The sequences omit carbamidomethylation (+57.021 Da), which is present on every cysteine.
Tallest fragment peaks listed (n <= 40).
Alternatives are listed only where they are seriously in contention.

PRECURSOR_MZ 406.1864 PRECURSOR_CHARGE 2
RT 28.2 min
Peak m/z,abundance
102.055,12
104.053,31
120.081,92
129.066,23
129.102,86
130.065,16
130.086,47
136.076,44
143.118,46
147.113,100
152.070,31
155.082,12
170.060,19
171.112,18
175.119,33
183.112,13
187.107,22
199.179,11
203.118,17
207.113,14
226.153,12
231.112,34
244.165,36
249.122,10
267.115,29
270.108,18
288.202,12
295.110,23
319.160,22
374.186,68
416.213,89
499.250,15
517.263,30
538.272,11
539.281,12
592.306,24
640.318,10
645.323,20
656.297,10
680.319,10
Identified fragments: 147.113 -> y1, 120.081 -> imm F, 416.213 -> y4, 129.102 -> y1-H2O, 374.186 -> precursor-CH4SO++, 130.086 -> y1-NH3, 231.112 -> b2-CH4SO, 104.053 -> imm M, 517.263 -> y5, 267.115 -> a2, 295.110 -> b2, 319.160 -> y3, 270.108 -> int PGD, 499.250 -> y5-H2O, 155.082 -> int PG, 249.122 -> int FT
Likeliest peptide: M[Oxidation]FTPGDK
How sure: 99%
Mods: oxidation on M1; Monoisotopic mass: 810.3582 Da; Precursor error: +0.1 ppm; Matched intensity: 60%; Backbone bonds with an ion: 4 of 6; Measured neutral mass: 810.358 Da

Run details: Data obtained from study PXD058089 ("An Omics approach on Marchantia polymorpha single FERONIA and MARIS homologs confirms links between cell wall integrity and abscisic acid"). The sample derives from Marchantia polymorpha. Protease: trypsin. Mass spectrometer Q Exactive Plus, fragmentation HCD.